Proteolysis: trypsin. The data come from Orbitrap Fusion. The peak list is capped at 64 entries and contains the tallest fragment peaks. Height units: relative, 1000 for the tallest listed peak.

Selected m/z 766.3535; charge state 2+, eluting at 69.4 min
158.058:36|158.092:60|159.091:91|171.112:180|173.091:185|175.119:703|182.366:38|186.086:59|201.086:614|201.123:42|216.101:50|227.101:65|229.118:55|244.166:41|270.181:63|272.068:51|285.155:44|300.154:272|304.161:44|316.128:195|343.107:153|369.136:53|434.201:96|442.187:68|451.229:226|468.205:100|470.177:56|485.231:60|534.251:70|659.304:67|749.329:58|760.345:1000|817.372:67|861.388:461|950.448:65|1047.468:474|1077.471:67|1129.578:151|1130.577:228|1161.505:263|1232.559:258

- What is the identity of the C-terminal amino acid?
  It is arginine (R).

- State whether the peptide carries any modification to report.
  None to report.

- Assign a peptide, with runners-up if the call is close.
  AEVANWTPEETER (confidence 0.99)

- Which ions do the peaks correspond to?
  {"158.092": "y1-17", "159.091": "W immonium", "171.112": "internal-VA", "173.091": "a2", "175.119": "y1", "186.086": "internal-AN", "201.086": "b2", "201.123": "internal-EV-28", "227.101": "internal-PE", "229.118": "internal-EV", "285.155": "internal-VAN", "300.154": "b3", "304.161": "y2", "468.205": "b5-17", "485.231": "b5", "534.251": "y4", "760.345": "y6", "861.388": "y7", "1047.468": "y8", "1161.505": "y9", "1232.559": "y10"}